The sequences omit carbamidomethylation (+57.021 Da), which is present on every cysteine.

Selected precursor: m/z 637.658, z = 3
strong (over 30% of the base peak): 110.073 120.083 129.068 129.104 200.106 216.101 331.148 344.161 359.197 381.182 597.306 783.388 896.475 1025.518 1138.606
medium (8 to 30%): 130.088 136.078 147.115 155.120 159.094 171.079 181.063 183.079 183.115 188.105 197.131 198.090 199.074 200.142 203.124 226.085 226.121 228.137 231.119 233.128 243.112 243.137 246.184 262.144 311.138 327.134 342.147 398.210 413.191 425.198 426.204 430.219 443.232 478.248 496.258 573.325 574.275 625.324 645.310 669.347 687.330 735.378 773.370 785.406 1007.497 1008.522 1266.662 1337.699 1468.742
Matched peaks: 147.115 = y_1 +K | 262.144 = y_2 +D | 359.197 = y_3 +P | 496.258 = y_4 +H | 597.306 = y_5 +T | 783.388 = y_6 +W | 896.475 = y_7 +L | 1025.518 = y_8 +E | 1138.606 = y_9 +I | 1266.662 = y_10 +Q | 1337.699 = y_11 +A | 1468.742 = y_12 +M | 216.101 = b_2 +TN | 344.161 = b_3 +Q | 443.232 = b_4 +V | 574.275 = b_5 +M | 645.310 = b_6 +A | 773.370 = b_7 +Q | 129.104 = y_1-H2O | 130.088 = y_1-NH3 | 478.248 = y_4-H2O | 625.324 = y_10-NH3^2 | 198.090 = b_2-H2O | 199.074 = b_2-NH3 | 327.134 = b_3-NH3 | 426.204 = b_4-NH3 | 188.105 = a_2 | 200.106 = int. AQ | 200.142 = int. QV-CO | 203.124 = int. VM-CO | 228.137 = int. QV | 231.119 = int. VM | 243.112 = int. NQ | 243.137 = int. IE | 331.148 = int. MAQ | 425.198 = int. WTH | 430.219 = int. QVMA | 110.073 = imm H | 159.094 = imm W
Likeliest peptide: TNQVMAQIELWTHPDK
Confidence: confident
PTMs: none
Elemental formula: C84H131N23O26S
Calculated mass: 1909.9356 Da
Protein match: Adenosylhomocysteinase (AHCY, P23526)
Position in protein: 363-378
Measured neutral mass: 1909.952 Da
Order not fixed by the main ion series: T1-N2

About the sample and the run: Species: Homo sapiens. Fragment ions were generated by HCD.